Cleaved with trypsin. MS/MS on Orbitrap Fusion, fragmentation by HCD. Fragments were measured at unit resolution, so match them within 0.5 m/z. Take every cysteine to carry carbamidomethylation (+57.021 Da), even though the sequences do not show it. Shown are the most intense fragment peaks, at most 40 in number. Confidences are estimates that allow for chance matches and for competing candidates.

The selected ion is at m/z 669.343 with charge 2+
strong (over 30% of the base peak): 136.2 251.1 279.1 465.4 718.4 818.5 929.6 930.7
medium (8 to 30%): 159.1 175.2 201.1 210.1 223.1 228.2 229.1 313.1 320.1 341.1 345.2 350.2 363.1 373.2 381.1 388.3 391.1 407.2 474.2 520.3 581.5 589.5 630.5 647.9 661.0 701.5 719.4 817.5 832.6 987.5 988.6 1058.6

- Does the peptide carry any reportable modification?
  Negative.

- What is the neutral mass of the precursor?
  From (m/z − 1.00728) × 2 we get 1336.671 Da.

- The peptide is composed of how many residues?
  Length: 13 residues.

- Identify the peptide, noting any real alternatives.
  - GTSYPMALEGALK (0.99)

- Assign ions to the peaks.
  Imm-Y at 136.2, b2 at 159.1, b3-H2O at 228.2, y4 at 388.3, b4-H2O at 391.1, y9²⁺ at 465.4, y6 at 630.5, y7 at 701.5, y8 at 832.6, y9 at 929.6, y9 iso1 at 930.7

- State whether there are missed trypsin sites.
  Zero.

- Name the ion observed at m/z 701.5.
  The peak at m/z 701.5 belongs to y7, i.e. the last 7 residues (ALEGALK), charge 1+.

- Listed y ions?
  y4, y6, y7, y8 and y9.

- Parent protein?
  Glutamine--fructose-6-phosphate aminotransferase [isomerizing] (glmS, A0AAX3WDS7), residues 472 to 484.